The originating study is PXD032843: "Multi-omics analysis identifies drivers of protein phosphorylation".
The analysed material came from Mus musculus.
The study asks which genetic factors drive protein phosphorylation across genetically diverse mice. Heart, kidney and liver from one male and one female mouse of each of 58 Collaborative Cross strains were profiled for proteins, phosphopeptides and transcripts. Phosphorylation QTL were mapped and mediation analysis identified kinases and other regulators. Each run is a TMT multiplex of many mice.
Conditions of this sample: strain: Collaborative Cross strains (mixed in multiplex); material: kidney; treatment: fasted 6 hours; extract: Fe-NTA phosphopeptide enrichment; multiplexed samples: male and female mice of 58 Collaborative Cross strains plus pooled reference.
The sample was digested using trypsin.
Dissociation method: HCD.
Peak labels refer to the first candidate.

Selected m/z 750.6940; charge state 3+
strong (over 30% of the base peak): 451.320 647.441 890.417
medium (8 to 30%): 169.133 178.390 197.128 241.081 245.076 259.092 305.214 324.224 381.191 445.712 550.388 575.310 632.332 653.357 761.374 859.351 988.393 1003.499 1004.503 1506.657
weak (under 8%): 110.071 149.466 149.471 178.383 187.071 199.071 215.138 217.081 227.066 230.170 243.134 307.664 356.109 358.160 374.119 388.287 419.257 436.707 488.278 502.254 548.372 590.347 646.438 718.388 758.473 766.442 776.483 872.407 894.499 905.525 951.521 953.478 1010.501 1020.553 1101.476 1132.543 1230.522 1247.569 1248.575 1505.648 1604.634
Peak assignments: int(PV-CO) 169.133, int(GE) 187.071, int(PV) 197.128, int(EL-CO) 215.138, int(ED-CO) 217.081, int(ED-H2O) 227.066, int(EE-H2O) 241.081, int(EL) 243.134, int(ED) 245.076, int(EE) 259.092, cleaved tag 305.214, y3^2+ 324.224, int(EDE-H2O) 356.109, int(LED) 358.160, int(EDE) 374.119, b2 419.257, y1 451.320, b3-H3PO4 488.278, y2 550.388, b5-H3PO4 632.332, y3 647.441, y4-H2O 758.473, b6-H3PO4 761.374, y4 776.483, b6 859.351, b7-H3PO4 890.417, y5 905.525, b7 988.393, b8-H3PO4 1003.499, y6 1020.553, b8 1101.476, b9-H3PO4 1132.543, b9 1230.522, b10-H3PO4 1247.569, b10-H3PO4 isotope 1248.575, b12-H3PO4 1505.648
Putative IDs:
* (tmtpro)-GGS(ph)SGEELEDEEPVK(tmtpro), favoured, 65%
* (tmtpro)-GGSS(ph)GEELEDEEPVK(tmtpro), outside chance, 30%
The doubt is over which residue is modified.
Protein match: Hepatoma-derived growth factor-related protein 2 (Hdgfl2, Q3UMU9)
Taxon: Mus musculus